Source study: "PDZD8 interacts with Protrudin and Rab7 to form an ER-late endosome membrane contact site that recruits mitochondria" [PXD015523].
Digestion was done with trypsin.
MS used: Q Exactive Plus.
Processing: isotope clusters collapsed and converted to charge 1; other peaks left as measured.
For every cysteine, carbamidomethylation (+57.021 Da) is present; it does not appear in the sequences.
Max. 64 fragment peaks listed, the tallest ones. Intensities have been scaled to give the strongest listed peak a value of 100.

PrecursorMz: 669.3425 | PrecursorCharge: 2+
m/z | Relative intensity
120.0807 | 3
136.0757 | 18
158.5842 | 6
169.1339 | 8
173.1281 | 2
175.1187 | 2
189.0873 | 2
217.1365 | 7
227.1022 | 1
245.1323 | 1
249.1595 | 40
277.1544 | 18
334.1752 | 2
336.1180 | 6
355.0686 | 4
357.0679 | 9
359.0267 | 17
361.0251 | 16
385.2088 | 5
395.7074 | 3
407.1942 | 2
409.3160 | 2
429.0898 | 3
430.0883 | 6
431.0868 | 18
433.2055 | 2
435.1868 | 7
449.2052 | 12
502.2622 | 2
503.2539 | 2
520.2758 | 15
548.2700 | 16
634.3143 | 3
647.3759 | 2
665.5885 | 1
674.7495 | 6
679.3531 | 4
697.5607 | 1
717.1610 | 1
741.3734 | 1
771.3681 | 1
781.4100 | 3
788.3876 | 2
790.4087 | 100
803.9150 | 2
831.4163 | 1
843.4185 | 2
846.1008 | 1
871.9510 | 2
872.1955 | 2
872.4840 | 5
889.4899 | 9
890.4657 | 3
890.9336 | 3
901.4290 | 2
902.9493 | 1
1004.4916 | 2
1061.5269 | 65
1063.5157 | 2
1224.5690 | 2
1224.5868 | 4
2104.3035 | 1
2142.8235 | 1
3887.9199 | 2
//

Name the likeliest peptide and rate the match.
* LYGDVPFIEER	99%

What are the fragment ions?
y6 790.4087
y9 1061.5269
a2 249.1595
b2 277.1544
imm(Y) 136.0757
b5 548.2700
a5 520.2758
b4 449.2052
internal-YGDV 435.1868
internal-YGD 336.1180
y10 1224.5868
y6^2 395.7074
imm(F) 120.0807
y1 175.1187
b3 334.1752
y3 433.2055

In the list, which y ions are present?
y1, y3, y6, y9 and y10.

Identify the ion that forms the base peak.
m/z 790.4087, ion y6, the last 6 residues (PFIEER), charge 1+.